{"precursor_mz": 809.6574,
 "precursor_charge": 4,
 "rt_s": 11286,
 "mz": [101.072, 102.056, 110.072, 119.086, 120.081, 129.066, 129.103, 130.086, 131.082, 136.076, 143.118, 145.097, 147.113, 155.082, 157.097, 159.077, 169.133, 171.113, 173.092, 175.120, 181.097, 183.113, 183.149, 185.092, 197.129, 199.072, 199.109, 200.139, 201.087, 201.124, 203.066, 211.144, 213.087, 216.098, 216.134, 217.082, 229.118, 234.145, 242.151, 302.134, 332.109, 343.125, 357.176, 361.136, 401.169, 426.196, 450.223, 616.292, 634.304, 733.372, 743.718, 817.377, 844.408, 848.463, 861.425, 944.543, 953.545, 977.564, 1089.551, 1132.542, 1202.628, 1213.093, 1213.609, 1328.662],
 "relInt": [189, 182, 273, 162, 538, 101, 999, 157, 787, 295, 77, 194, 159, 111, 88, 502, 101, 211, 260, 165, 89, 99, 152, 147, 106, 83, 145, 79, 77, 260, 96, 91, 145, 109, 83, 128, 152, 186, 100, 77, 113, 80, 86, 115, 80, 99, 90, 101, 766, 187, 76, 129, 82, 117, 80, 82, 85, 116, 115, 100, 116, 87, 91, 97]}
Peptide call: SASDLSEDLFKVHDFDVKIDLQVPSSESK, 90%
PTMs: none | Theoretical neutral mass: 3234.5932 Da | Precursor error: +2.2 ppm | Intensity explained: 70% | Bond coverage: 10 of 28 | Source protein: RNA polymerase-associated protein RTF1 homolog (RTF1, Q92541) | Species: Homo sapiens
Fragment annotation: 129.103 (y1-18), 131.082 (a2), 634.304 (y6), 120.081 (immonium F), 159.077 (b2), 110.072 (immonium H), 173.092 (y3-18^2+), 201.124 (internal-LS), 101.072 (immonium Q), 733.372 (y7), 234.145 (y2), 102.056 (immonium E), 147.113 (y1), 130.086 (y1-17), 229.118 (internal-DL), 185.092 (internal-PS), 217.082 (internal-SE), 1202.628 (y11), 361.136 (b4), 1089.551 (y10), 332.109 (internal-SED), 197.129 (internal-VP), 616.292 (y6-18), 169.133 (internal-VP-28), 242.151 (internal-LQ), 183.113 (internal-LS-18), 203.066 (internal-SD), 450.223 (y4), 157.097 (internal-PS-28), 357.176 (internal-DLQ), 216.134 (y2-18), 199.072 (internal-SE-18), 844.408 (y8-17), 861.425 (y8), 343.125 (b4-18), 401.169 (internal-PSSE)

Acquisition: organism=Homo sapiens. Sample conditions: material: peripheral blood mononuclear cells; treatment: inflammatory stimulation plus dexamethasone; extract: nuclear proteins; method: Q Exactive LC-MS/MS. The protein sample was treated with trypsin for digestion. MS2 fragmentation method: HCD.